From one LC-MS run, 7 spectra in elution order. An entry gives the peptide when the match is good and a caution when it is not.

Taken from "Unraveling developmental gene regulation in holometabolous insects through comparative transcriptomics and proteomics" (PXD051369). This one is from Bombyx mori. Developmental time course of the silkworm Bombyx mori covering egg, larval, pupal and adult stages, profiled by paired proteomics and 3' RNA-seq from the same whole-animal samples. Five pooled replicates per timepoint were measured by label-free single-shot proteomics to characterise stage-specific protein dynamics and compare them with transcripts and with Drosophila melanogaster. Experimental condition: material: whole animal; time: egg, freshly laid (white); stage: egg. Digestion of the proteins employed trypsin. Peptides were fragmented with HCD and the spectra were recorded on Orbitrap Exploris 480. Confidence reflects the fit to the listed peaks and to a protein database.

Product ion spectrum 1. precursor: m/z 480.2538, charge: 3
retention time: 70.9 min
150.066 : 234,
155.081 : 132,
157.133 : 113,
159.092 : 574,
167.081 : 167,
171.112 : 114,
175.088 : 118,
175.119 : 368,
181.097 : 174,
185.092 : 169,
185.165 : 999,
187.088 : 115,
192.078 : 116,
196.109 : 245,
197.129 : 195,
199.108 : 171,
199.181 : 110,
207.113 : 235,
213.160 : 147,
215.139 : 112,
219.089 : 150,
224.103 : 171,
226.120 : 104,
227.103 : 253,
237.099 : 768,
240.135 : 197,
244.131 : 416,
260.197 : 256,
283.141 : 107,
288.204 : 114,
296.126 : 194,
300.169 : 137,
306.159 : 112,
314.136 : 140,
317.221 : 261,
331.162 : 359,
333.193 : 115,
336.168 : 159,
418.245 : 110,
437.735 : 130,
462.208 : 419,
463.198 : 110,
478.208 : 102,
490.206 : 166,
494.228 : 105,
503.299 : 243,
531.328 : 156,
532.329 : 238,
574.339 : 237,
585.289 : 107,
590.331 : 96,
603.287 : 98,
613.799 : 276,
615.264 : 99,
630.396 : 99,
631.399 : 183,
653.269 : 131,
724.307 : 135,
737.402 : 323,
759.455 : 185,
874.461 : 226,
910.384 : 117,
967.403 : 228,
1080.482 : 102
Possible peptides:
* VIGS[Dehydrated]PEHYAWGIK, probability 65%
* VIGSPE[Dehydrated]HYAWGIK, probability 20%
The peaks do not settle the modification site.
Precursor neutral mass: 1437.740 Da
Fragment matches for the leading candidate:
- y2 +IK, 260.20
- y3 +G, 317.22
- y4 +W, 503.30
- y5 +A, 574.34
- y6 +Y, 737.40
- y7 +H, 874.46
- y7(2+), 437.74
- y10(2+) +S[Dehydrated]PE, 585.29
- y11(2+) +G, 613.80
- b2 +VI, 213.16
- b5-H2O, 418.25
- a2, 185.17
- GS[Dehydrated]P internal, 224.10
- IGS[Dehydrated] internal, 240.14
- S[Dehydrated]PE internal, 296.13
- YAWG internal, 478.21
- imm. W, 159.09

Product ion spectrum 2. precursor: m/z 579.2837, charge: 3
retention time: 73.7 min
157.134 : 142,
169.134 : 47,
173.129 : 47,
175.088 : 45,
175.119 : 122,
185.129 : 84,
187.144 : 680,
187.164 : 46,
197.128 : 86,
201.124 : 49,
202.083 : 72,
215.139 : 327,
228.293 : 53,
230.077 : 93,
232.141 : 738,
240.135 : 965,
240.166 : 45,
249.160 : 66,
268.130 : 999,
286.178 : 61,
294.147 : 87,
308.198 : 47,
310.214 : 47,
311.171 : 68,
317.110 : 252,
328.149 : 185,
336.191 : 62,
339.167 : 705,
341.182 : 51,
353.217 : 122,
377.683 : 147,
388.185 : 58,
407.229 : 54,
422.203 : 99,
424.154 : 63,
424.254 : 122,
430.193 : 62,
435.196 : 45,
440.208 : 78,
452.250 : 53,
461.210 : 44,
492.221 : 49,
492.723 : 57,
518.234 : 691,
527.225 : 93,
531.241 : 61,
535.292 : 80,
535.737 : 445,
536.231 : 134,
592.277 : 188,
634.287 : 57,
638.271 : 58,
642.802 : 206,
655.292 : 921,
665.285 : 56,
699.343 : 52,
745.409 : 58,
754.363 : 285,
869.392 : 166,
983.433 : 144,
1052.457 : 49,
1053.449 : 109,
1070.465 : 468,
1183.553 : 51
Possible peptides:
* D[Dehydrated]GLALTLSNDVHGNDGR, probability 85%
* something unlisted, probability 15%
Mods: dehydration on D1; Mass error: +0.4 ppm; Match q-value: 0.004; Precursor neutral mass: 1734.829 Da
Fragment matches:
- y1 +R, 175.12
- y2 +G, 232.14
- y4 +ND, 461.21
- y5 +G, 518.23
- y6 +H, 655.29
- y6(2+), 328.15
- y7 +V, 754.36
- y7(2+), 377.68
- y8 +D, 869.39
- y8(2+), 435.20
- y9 +N, 983.43
- y9(2+), 492.22
- y10 +S, 1070.47
- y10(2+), 535.74
- y11 +L, 1183.55
- y11(2+), 592.28
- y12(2+) +T, 642.80
- y13(2+) +L, 699.34
- b3 +D[Dehydrated]GL, 268.13
- b4 +A, 339.17
- b5 +L, 452.25
- y6-NH3, 638.27
- y10-H2O, 1052.46
- y10-NH3(2+), 527.23
- y12-NH3(2+), 634.29
- b6-H2O, 535.29
- a3, 240.14
- a4, 311.17
- a5, 424.25
- LA-CO internal, 157.13
- LS-CO internal, 173.13
- LA internal, 185.13
- LT-CO internal, 187.14
- LT-H2O internal, 197.13
- LS internal, 201.12
- SN internal, 202.08
- LT internal, 215.14
- ND internal, 230.08
- ALT internal, 286.18
- SND internal, 317.11
- LSND internal, 430.19
- y9(2+) isotope, 492.72

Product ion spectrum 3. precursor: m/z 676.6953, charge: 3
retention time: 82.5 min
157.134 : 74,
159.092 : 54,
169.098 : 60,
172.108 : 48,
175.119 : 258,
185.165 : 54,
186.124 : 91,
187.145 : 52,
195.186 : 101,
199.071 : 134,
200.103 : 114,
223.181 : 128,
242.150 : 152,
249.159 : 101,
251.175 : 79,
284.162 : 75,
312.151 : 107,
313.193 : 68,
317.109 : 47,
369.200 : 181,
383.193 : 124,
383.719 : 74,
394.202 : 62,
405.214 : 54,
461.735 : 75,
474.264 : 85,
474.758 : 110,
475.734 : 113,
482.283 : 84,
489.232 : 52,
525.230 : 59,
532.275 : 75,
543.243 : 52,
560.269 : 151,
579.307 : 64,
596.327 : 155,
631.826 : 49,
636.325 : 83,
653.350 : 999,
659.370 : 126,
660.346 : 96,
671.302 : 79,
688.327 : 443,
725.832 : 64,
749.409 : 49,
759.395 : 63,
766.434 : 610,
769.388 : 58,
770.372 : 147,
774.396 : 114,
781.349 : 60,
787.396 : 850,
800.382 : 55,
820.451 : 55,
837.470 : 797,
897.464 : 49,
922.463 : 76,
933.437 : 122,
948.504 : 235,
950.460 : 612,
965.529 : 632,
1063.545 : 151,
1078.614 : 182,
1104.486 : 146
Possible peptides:
* DSTK[Carbamidomethyl]AQVYIQAIGNLGHR, probability 60%
* [Carbamidomethyl]-DSTKAQVYIQAIGNLGHR, probability 5%
* D[Carbamidomethyl]STKAQVYIQAIGNLGHR, probability 5%
* something unlisted, probability 30%
The peaks do not settle the modification site.
Precursor neutral mass: 2027.064 Da
Fragment matches for the leading candidate:
- y1 +R, 175.12
- y3 +GH, 369.20
- y4 +L, 482.28
- y5 +N, 596.33
- y6 +G, 653.35
- y7 +I, 766.43
- y7(2+), 383.72
- y8 +A, 837.47
- y9 +Q, 965.53
- y10 +I, 1078.61
- b4, 489.23
- b5 +A, 560.27
- b6 +Q, 688.33
- b7 +V, 787.40
- b7(2+), 394.20
- b8 +Y, 950.46
- b8(2+), 475.73
- b9 +I, 1063.55
- b9(2+), 532.28
- b11(2+) +QA, 631.83
- y5-NH3, 579.31
- y6-NH3, 636.33
- y7-NH3, 749.41
- y8-NH3, 820.45
- y9-NH3, 948.50
- y9-NH3(2+), 474.76
- b5-NH3, 543.24
- b6-NH3, 671.30
- b7-H2O, 769.39
- b7-NH3, 770.37
- b8-NH3, 933.44
- a8, 922.46
- AQ-CO internal, 172.11
- AQ internal, 200.10
- IQ internal, 242.15
- YIQ internal, 405.21

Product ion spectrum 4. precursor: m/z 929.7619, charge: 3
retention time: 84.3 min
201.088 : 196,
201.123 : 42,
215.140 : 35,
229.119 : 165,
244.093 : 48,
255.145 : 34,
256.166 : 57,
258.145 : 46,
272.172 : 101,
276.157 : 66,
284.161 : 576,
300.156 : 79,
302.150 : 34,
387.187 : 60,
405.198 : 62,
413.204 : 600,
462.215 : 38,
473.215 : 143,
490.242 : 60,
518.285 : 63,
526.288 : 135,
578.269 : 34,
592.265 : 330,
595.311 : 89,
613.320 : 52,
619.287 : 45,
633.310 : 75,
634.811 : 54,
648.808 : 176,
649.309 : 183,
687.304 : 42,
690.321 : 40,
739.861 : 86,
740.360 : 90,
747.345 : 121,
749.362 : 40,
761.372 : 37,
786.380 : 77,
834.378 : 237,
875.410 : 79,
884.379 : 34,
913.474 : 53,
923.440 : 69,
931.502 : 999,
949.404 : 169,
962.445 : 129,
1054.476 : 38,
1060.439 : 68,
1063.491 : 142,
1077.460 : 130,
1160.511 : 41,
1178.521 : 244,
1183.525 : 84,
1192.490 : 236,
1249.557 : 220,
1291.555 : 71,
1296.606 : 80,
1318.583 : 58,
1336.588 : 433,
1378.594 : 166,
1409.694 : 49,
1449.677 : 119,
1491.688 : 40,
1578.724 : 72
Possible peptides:
* AEVYSHVHMELISVDQDSGAEW[Dioxidation]PR, probability 90%
Mods: dioxidation on W22; Mass error: +1.2 ppm; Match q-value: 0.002; Precursor neutral mass: 2786.264 Da
Fragment matches:
- y2 +PR, 272.17
- y3 +W[Dioxidation], 490.24
- y4 +E, 619.29
- y5 +A, 690.32
- y6 +G, 747.35
- y7 +S, 834.38
- y8 +D, 949.40
- y9 +Q, 1077.46
- y10 +D, 1192.49
- y11 +V, 1291.56
- y12 +S, 1378.59
- y13 +I, 1491.69
- b2 +AE, 201.09
- b3 +V, 300.16
- b6 +YSH, 687.30
- b7 +V, 786.38
- b8 +H, 923.44
- b9 +M, 1054.48
- b10 +E, 1183.53
- b10(2+), 592.27
- b11 +L, 1296.61
- b11(2+), 648.81
- b12 +I, 1409.69
- y2-NH3, 255.15
- y3-NH3, 473.22
- y9-NH3, 1060.44
- b13-H2O(2+), 739.86
- b22-H2O(2+), 1249.56
- b11(2+) isotope, 649.31
- b13-H2O(2+) isotope, 740.36

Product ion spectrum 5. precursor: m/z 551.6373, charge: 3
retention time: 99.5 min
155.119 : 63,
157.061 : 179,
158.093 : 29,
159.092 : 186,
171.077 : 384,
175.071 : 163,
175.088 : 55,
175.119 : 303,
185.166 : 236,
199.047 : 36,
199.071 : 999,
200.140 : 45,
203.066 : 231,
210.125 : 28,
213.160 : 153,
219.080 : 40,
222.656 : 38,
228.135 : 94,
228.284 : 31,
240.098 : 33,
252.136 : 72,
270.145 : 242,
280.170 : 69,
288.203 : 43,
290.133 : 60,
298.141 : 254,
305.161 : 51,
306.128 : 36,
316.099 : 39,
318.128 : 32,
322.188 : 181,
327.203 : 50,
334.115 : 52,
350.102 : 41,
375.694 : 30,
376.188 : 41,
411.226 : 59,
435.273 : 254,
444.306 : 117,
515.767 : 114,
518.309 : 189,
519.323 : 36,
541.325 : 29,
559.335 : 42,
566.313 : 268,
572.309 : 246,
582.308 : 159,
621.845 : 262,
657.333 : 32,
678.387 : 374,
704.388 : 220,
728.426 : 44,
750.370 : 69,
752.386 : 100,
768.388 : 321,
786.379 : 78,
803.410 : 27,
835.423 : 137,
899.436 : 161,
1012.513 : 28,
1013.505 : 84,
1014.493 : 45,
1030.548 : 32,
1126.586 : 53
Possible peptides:
* [Delta:H(2)C(2)]-DGVLVINIEDDRIR, probability 90%
Mods: an acetaldehyde adduct on the N-terminus; Mass error: +0.4 ppm; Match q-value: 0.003; Precursor neutral mass: 1651.890 Da
Fragment matches:
- y1 +R, 175.12
- y2 +I, 288.20
- y3 +R, 444.31
- y3(2+), 222.66
- y4 +D, 559.34
- y4(2+), 280.17
- y6 +ED, 803.41
- y8(2+) +NI, 515.77
- y9(2+) +I, 572.31
- y10(2+) +V, 621.85
- y11(2+) +L, 678.39
- b2 +[Delta:H(2)C(2)]-DG, 199.07
- b3 +V, 298.14
- b4 +L, 411.23
- y1-NH3, 158.09
- y4-H2O, 541.33
- y5-NH3, 657.33
- y6-NH3, 786.38
- y8-H2O, 1012.51
- y8-NH3, 1013.51
- y9-NH3, 1126.59
- a2, 171.08
- a3, 270.15
- VL-CO internal, 185.17
- IN-CO internal, 200.14
- VL internal, 213.16
- IN internal, 228.14
- VIN internal, 327.20

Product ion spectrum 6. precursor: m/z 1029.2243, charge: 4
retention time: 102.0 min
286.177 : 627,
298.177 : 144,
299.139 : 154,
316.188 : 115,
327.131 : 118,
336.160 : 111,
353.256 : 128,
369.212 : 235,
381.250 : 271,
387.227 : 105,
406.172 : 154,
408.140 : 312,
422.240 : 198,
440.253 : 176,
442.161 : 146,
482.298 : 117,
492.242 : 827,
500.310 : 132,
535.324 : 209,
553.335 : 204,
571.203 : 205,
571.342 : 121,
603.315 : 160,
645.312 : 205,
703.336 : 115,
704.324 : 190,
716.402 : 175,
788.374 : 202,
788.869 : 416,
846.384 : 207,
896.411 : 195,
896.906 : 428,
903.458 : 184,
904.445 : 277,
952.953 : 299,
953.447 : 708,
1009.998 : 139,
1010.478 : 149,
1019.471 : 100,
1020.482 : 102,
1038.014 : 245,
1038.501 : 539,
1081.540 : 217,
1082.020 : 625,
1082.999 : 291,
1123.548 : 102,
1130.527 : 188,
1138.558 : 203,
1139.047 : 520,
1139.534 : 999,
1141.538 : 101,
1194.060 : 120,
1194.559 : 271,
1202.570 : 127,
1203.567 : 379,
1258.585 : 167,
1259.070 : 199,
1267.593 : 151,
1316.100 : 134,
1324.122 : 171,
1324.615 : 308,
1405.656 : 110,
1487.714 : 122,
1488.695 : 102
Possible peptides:
* ALTITAYYDEYYNQQNSGILTDATDRNDLSPN[Deamidated]SETR, probability 95%
Mods: deamidation on N32; Mass error: -1.0 ppm; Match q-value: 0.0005; Precursor neutral mass: 4112.868 Da
Fragment matches:
- y4, 492.24
- y6 +PN[Deamidated], 704.32
- y8 +LS, 904.45
- y9 +D, 1019.47
- y11(2+) +RN, 645.31
- y14(2+) +ATD, 788.87
- y15(2+) +D, 846.38
- y16(2+) +T, 896.91
- y17(2+) +L, 953.45
- y18(2+) +I, 1010.00
- y19(2+) +G, 1038.50
- y20(2+) +S, 1082.02
- y21(2+) +N, 1139.05
- y24(2+) +NQQ, 1324.12
- y25(2+) +Y, 1405.66
- b3 +ALT, 286.18
- b5 +IT, 500.31
- b6 +A, 571.34
- b10, 1141.54
- y21-NH3(2+), 1130.53
- y22-H2O(2+), 1194.06
- y22-NH3(2+), 1194.56
- y23-NH3(2+), 1258.59
- b4-H2O, 381.25
- b5-H2O, 482.30
- b6-H2O, 553.34
- b7-H2O, 716.40
- b10-H2O, 1123.55
- LSP internal, 298.18
- TIT internal, 316.19
- TAY internal, 336.16
- TITA internal, 387.23
- YNQ internal, 406.17
- YDE internal, 408.14
- YYD internal, 442.16
- y9 isotope, 1020.48
- y24(2+) isotope, 1324.62

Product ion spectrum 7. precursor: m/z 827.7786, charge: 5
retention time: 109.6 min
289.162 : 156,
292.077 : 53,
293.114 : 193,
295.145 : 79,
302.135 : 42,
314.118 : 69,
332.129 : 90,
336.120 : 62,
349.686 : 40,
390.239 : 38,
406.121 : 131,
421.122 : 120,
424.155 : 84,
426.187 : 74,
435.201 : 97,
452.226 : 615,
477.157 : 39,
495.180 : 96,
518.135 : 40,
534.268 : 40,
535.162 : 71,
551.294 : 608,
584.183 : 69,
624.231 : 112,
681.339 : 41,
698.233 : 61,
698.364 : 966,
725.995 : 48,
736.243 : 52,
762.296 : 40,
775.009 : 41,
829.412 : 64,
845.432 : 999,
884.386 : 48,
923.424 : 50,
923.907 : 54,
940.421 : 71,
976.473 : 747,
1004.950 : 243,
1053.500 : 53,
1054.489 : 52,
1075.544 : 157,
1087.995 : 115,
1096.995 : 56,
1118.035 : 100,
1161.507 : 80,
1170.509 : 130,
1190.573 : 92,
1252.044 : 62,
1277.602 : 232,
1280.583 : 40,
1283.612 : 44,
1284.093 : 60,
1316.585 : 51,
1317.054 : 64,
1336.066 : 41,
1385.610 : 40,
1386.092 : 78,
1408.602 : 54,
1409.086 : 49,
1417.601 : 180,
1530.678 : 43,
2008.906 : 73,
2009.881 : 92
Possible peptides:
* IIYGDSTADTFK[Carbamidomethyl]HHWYLEPSM[Oxidation]YESDVMFFVYNR, probability 10%
* IIYGDSTADTFKH[Carbamidomethyl]HWYLEPSM[Oxidation]YESDVMFFVYNR, probability 5%
* IIYGDSTADTFKHH[Carbamidomethyl]WYLEPSM[Oxidation]YESDVMFFVYNR, probability 5%
* something unlisted, probability 80%
The peaks do not settle the modification site.
Precursor neutral mass: 4133.857 Da
Fragment matches for the leading candidate:
- y2 +NR, 289.16
- y3 +Y, 452.23
- y4 +V, 551.29
- y5 +F, 698.36
- y5(2+), 349.69
- y6 +F, 845.43
- y7 +M, 976.47
- y8 +V, 1075.54
- y9 +D, 1190.57
- y10 +S, 1277.60
- b3 +IIY, 390.24
- b17(2+), 1053.50
- b18(2+) +E, 1118.04
- b25(2+), 1530.68
- y3-NH3, 435.20
- y4-NH3, 534.27
- y5-NH3, 681.34
- YE internal, 293.11
- FF internal, 295.15
- SDV internal, 302.14
- PSM[Oxidation]-H2O internal, 314.12
- PSM[Oxidation] internal, 332.13
- YGD internal, 336.12
- MFF internal, 426.19
- PSM[Oxidation]YE internal, 624.23